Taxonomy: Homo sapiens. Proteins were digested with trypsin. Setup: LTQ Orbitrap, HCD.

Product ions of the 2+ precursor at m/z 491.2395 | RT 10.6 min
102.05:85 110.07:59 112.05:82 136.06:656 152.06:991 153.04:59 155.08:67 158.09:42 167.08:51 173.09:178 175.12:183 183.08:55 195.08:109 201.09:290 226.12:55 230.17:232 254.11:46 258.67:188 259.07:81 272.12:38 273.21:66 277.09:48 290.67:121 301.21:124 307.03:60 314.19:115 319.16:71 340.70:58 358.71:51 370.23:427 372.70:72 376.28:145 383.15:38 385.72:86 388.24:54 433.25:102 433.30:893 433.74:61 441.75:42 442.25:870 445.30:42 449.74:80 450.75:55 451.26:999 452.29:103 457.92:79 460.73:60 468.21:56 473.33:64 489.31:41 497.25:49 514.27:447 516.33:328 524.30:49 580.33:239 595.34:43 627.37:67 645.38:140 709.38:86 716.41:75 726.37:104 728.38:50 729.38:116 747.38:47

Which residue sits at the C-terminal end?
Residue: arginine (R).

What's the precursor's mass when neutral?
Take the m/z, subtract 1.00728, multiply what remains by 2, and you get 980.464 Da.

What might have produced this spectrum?
[TMT6plex]-AS[Phospho]PGANR
Match probability: 99%

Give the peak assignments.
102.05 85 unassigned
110.07 59 unassigned
112.05 82 unassigned
136.06 656 unassigned
152.06 991 unassigned
153.04 59 unassigned
155.08 67 unassigned
158.09 42 y1-NH3
167.08 51 unassigned
173.09 178 unassigned
175.12 183 y1
183.08 55 unassigned
195.08 109 unassigned
201.09 290 unassigned
226.12 55 int PGA
230.17 232 intact tag
254.11 46 unassigned
258.67 188 unassigned
259.07 81 unassigned
272.12 38 unassigned
273.21 66 a1
277.09 48 unassigned
290.67 121 unassigned
301.21 124 b1
307.03 60 unassigned
314.19 115 unassigned
319.16 71 unassigned
340.70 58 unassigned
358.71 51 unassigned
370.23 427 b2-H3PO4
372.70 72 unassigned
376.28 145 unassigned
383.15 38 unassigned
385.72 86 unassigned
388.24 54 unassigned
433.25 102 unassigned
433.30 893 unassigned
433.74 61 unassigned
441.75 42 unassigned
442.25 870 parent-H3PO4++
445.30 42 unassigned
449.74 80 unassigned
450.75 55 unassigned
451.26 999 unassigned
452.29 103 unassigned
457.92 79 unassigned
460.73 60 unassigned
468.21 56 b2
473.33 64 unassigned
489.31 41 unassigned
497.25 49 y5-NH3
514.27 447 y5
516.33 328 unassigned
524.30 49 b4-H3PO4
580.33 239 unassigned
595.34 43 b5-H3PO4
627.37 67 unassigned
645.38 140 unassigned
709.38 86 b6-H3PO4
716.41 75 unassigned
726.37 104 unassigned
728.38 50 unassigned
729.38 116 unassigned
747.38 47 unassigned

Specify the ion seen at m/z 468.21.
m/z 468.21 is due to b2, that is, the first 2 residues (AS), charge 1+.